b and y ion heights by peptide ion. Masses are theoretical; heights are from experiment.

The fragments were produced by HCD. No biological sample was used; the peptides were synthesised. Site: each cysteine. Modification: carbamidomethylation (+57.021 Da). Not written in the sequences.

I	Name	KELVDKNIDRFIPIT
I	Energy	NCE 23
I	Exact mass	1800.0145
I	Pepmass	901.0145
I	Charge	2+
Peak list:
1471.827: 10 (b12)
1331.732: 3 (y11)
1216.705: 8 (y10)
1088.610: 6 (y9)
1055.573: 6 (b9)
974.567: 2 (y8)
940.546: 4 (b8)
861.483: 4 (y7)
841.485: 62 (b14²⁺)
836.967: 10 (y14²⁺)
784.943: 14 (b13²⁺)
772.446: 11 (y13²⁺)
746.456: 12 (y6)
736.417: 100 (b12²⁺)
713.419: 7 (b6)
679.875: 4 (b11²⁺)
585.324: 17 (b5)
470.297: 6 (b4)
443.286: 2 (y4)
371.229: 4 (b3)
330.202: 74 (y3)
258.145: 2 (b2)
233.150: 2 (y2)
120.066: 1 (y1)
END

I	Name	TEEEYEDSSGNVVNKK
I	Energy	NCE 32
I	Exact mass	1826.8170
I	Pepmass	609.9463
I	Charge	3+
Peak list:
1339.649: 6 (y12)
1176.585: 15 (y11)
1047.543: 28 (y10)
932.516: 24 (y9)
863.892: 11 (y15²⁺)
845.484: 24 (y8)
799.371: 78 (y14²⁺)
758.452: 27 (y7)
734.849: 26 (y13²⁺)
701.430: 9 (y6)
670.328: 48 (y12²⁺)
588.796: 28 (y11²⁺)
587.388: 8 (y5)
524.275: 20 (y10²⁺)
489.183: 4 (b4)
488.319: 28 (y4)
466.762: 19 (y9²⁺)
423.246: 7 (y8²⁺)
389.251: 26 (y3)
360.140: 15 (b3)
275.208: 10 (y2)
231.098: 100 (b2)
147.113: 18 (y1)
END

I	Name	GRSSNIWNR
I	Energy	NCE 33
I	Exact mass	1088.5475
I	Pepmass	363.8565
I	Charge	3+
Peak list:
615.321: 5 (b6)
588.325: 11 (y4)
502.237: 100 (b5)
475.241: 98 (y3)
388.194: 15 (b4)
301.162: 5 (b3)
289.162: 49 (y2)
214.130: 6 (b2)
175.119: 54 (y1)
END

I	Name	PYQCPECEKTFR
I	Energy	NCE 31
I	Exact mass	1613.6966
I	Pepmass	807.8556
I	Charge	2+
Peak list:
1517.651: 5 (y11)
1354.588: 19 (y10)
1226.529: 52 (y9)
1192.476: 1 (b9)
1066.499: 100 (y8)
969.446: 5 (y7)
840.403: 10 (y6)
775.308: 2 (b6)
759.329: 23 (y11²⁺)
680.373: 4 (y5)
677.798: 14 (y10²⁺)
646.265: 1 (b5)
613.768: 13 (y9²⁺)
551.330: 9 (y4)
549.213: 16 (b4)
533.753: 11 (y8²⁺)
485.227: 1 (y7²⁺)
423.235: 8 (y3)
420.705: 1 (y6²⁺)
389.182: 37 (b3)
322.187: 3 (y2)
261.123: 29 (b2)
175.119: 7 (y1)
END

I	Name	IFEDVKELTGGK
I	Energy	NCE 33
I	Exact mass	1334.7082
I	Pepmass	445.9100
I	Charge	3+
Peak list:
1075.567: 11 (b9)
1075.563: 11 (y10)
946.520: 61 (y9)
861.435: 5 (b7)
831.493: 32 (y8)
732.425: 89 (y7)
611.819: 94 (y11²⁺)
604.330: 100 (y6)
538.287: 44 (b9²⁺)
538.285: 44 (y10²⁺)
505.229: 4 (b4)
475.287: 39 (y5)
473.764: 41 (y9²⁺)
416.250: 46 (y8²⁺)
390.202: 2 (b3)
366.716: 32 (y7²⁺)
362.203: 50 (y4)
261.160: 60 (b2)
261.156: 60 (y3)
204.134: 26 (y2)
147.113: 19 (y1)
END

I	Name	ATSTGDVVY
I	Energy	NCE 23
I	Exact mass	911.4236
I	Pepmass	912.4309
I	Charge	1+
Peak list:
740.346: 10 (y7)
731.357: 100 (b8)
653.314: 7 (y6)
632.289: 90 (b7)
552.266: 4 (y5)
533.220: 27 (b6)
281.150: 3 (y2)
END

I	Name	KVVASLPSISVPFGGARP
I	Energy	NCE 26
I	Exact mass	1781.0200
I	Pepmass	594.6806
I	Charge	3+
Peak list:
1081.662: 9 (b11)
1000.557: 1 (y10)
982.593: 9 (b10)
895.561: 3 (b9)
887.473: 5 (y9)
833.986: 2 (b17²⁺)
800.441: 2 (y8)
782.477: 6 (b8)
701.373: 100 (y7)
695.445: 1 (b7)
649.367: 1 (y13²⁺)
604.320: 8 (y6)
598.392: 13 (b6)
592.825: 2 (y12²⁺)
589.861: 1 (b12²⁺)
541.334: 1 (b11²⁺)
491.800: 7 (b10²⁺)
485.308: 3 (b5)
457.252: 10 (y5)
448.284: 1 (b9²⁺)
400.724: 3 (y8²⁺)
400.230: 2 (y4)
398.276: 2 (b4)
391.742: 2 (b8²⁺)
351.190: 62 (y7²⁺)
348.226: 1 (b7²⁺)
343.209: 1 (y3)
327.239: 2 (b3)
302.664: 1 (y6²⁺)
228.171: 1 (b2)
116.071: 3 (y1)
END

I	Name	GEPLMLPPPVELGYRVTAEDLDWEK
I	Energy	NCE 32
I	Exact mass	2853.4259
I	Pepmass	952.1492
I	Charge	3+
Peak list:
1823.881: 2 (y15)
1694.838: 1 (y14)
1581.754: 2 (y13)
1330.708: 1 (b13)
1229.620: 3 (y21²⁺)
1107.557: 100 (y19²⁺)
1106.500: 2 (y9)
1059.031: 46 (y18²⁺)
1010.505: 18 (y17²⁺)
934.415: 1 (y7)
847.923: 1 (y14²⁺)
805.373: 2 (y6)
690.346: 8 (y5)
641.333: 13 (b6)
577.262: 4 (y4)
528.249: 14 (b5)
462.235: 12 (y3)
397.208: 6 (b4)
284.124: 8 (b3)
276.155: 4 (y2)
187.071: 2 (b2)
147.113: 3 (y1)
END

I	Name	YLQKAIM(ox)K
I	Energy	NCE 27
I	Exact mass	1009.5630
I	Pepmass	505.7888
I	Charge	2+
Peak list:
847.507: 5 (y7)
734.423: 100 (y6)
606.364: 44 (y5)
604.345: 14 (b5)
478.269: 31 (y4)
424.257: 50 (y7²⁺)
405.213: 15 (b3)
367.715: 23 (y6²⁺)
294.148: 18 (y2)
277.155: 51 (b2)
147.113: 45 (y1)
END

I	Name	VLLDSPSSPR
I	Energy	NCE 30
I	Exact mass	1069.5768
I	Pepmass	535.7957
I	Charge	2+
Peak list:
971.516: 9 (y9)
858.432: 100 (y8)
745.348: 76 (y7)
630.321: 64 (y6)
543.289: 45 (y5)
486.261: 4 (y9²⁺)
446.236: 5 (y4)
441.271: 5 (b4)
429.719: 4 (y8²⁺)
359.204: 3 (y3)
326.244: 7 (b3)
315.664: 8 (y6²⁺)
272.172: 3 (y2)
272.148: 5 (y5²⁺)
213.160: 89 (b2)
175.119: 10 (y1)
END

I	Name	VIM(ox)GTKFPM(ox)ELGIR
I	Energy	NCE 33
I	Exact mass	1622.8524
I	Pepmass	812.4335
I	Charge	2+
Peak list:
1411.707: 5 (y12)
1264.672: 23 (y11)
1207.650: 8 (y10)
1106.603: 23 (y9)
978.508: 59 (y8)
831.439: 100 (y7)
793.428: 18 (b7)
762.899: 17 (y13²⁺)
734.387: 4 (y6)
706.357: 50 (y12²⁺)
646.359: 7 (b6)
632.840: 11 (y11²⁺)
604.329: 4 (y10²⁺)
587.351: 8 (y5)
553.805: 8 (y9²⁺)
519.262: 1 (b9²⁺)
518.264: 12 (b5)
489.758: 3 (y8²⁺)
458.309: 31 (y4)
417.217: 7 (b4)
416.223: 6 (y7²⁺)
360.195: 31 (b3)
345.224: 14 (y3)
288.203: 3 (y2)
213.160: 49 (b2)
175.119: 29 (y1)
END

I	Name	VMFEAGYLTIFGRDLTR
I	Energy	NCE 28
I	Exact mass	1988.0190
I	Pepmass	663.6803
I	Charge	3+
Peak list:
945.483: 14 (y16²⁺)
879.962: 100 (y15²⁺)
864.469: 1 (y7)
806.428: 31 (y14²⁺)
741.907: 37 (y13²⁺)
706.388: 24 (y12²⁺)
677.878: 5 (y11²⁺)
596.346: 3 (y10²⁺)
578.264: 1 (b5)
539.804: 2 (y9²⁺)
507.227: 1 (b4)
489.280: 1 (y8²⁺)
432.738: 1 (y7²⁺)
389.251: 4 (y3)
378.185: 2 (b3)
231.116: 16 (b2)
175.119: 2 (y1)
END